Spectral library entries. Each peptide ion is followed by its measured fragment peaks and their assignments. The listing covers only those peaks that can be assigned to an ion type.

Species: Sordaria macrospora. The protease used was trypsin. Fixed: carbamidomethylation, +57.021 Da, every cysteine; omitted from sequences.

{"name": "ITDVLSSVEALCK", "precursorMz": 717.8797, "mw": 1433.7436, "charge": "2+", "m_z": [147.113, 187.107, 187.144, 197.129, 213.159, 215.103, 215.139, 217.082, 307.143, 312.155, 316.150, 328.185, 330.166, 387.185, 401.239, 420.227, 429.234, 491.263, 514.325, 542.320, 602.294, 620.308, 806.404, 875.426, 893.441, 988.504, 1006.523, 1105.591, 1220.619], "ab": [5, 17, 26, 5, 2, 7, 28, 7, 34, 26, 30, 3, 57, 2, 34, 17, 30, 27, 2, 2, 3, 23, 30, 4, 100, 3, 79, 18, 36], "assignment": ["y1", "internal SV", "a2", "b2-H2O", "internal VL", "internal DV", "b2", "internal TD", "y2", "b3-H2O", "internal TDV", "internal DVL", "b3", "internal SVEA", "a4", "y3", "b4", "y4", "a5", "b5", "y5-H2O", "y5", "y7", "y8-H2O", "y8", "y9-H2O", "y9", "y10", "y11"]}
P(correct): 99%

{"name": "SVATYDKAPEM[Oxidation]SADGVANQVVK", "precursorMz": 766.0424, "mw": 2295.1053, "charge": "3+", "m_z": [173.092, 187.108, 244.129, 246.182, 258.145, 341.182, 359.192, 374.139, 478.231, 587.351, 658.389, 814.480, 836.414, 929.496, 1000.547, 1087.576, 1234.597, 1396.704, 1460.705, 1659.822], "ab": [14, 93, 12, 12, 22, 10, 13, 11, 16, 14, 57, 53, 20, 100, 17, 27, 8, 25, 24, 14], "assignment": ["internal AT", "b2", "internal DK", "y2", "b3", "b4-H2O", "b4", "internal PEM[Oxidation]", "internal YDKA", "y5", "y6", "y8", "b8", "y9", "y10", "y11", "y12", "y14-CH4SO", "y14", "y16"]}
P(correct): 99%

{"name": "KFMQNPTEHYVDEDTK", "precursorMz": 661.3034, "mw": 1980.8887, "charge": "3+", "m_z": [147.110, 248.160, 260.107, 492.229, 557.257, 607.258, 632.284, 649.306, 706.326, 779.840, 859.376, 869.391, 976.457, 1006.433, 1113.503, 1333.580], "ab": [24, 100, 8, 11, 8, 21, 17, 5, 32, 5, 6, 30, 38, 15, 11, 33], "assignment": ["y1", "y2", "internal MQ", "y4", "b9²⁺", "y5", "b5-NH3", "b5", "y6", "y13-NH3²⁺", "b14-NH3²⁺", "y7", "b8", "y8", "b9", "y11"]}
P(correct): 99%

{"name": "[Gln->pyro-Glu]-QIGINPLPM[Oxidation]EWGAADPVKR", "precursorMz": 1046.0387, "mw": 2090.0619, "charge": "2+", "m_z": [175.119, 228.134, 245.095, 285.155, 325.187, 367.234, 374.137, 395.229, 499.335, 509.272, 606.325, 791.906, 813.454, 999.524, 1128.574, 1308.669, 1372.664, 1582.777], "ab": [12, 6, 4, 16, 7, 38, 4, 33, 79, 64, 15, 6, 12, 12, 6, 64, 100, 7], "assignment": ["y1", "internal IN", "internal PM[Oxidation]", "internal GIN", "internal INP", "a4", "internal PM[Oxidation]E", "b4", "y4", "b5", "b6", "y14²⁺", "y8", "y9", "y10", "y12-CH4SO", "y12", "y14"]}
P(correct): 99%